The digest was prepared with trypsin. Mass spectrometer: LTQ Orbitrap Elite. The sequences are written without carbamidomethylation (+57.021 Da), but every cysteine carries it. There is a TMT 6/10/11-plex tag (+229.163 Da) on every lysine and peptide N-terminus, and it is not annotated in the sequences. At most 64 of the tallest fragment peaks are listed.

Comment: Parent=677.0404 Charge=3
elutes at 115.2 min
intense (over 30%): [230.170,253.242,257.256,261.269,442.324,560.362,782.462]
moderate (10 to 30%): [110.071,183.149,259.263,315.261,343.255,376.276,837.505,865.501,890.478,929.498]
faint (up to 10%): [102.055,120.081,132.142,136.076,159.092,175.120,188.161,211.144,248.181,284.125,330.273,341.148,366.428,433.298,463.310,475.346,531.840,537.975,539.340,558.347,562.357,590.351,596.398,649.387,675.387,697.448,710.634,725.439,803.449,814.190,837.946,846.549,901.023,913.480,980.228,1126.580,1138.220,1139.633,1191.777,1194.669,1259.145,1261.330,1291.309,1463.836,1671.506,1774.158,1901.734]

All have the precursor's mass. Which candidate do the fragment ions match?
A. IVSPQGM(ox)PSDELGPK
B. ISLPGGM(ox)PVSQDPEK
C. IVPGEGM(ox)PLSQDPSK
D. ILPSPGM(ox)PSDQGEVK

Answer: C, IVPGEGM(ox)PLSQDPSK.

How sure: confident
Interpreted peaks:
230.170	cleaved tag
560.362	y(3)
782.462	b(6)
442.324	b(2)
929.498	b(7)
376.276	y(1)
343.255	b(1)
890.478	y(6)
865.501	b(7)-CH4SO
315.261	a(1)
463.310	y(2)
725.439	b(5)
596.398	b(4)
102.055	Imm-E
675.387	y(4)
284.125	int PGE
341.148	int QDP
1139.633	b(9)
803.449	y(5)
697.448	a(5)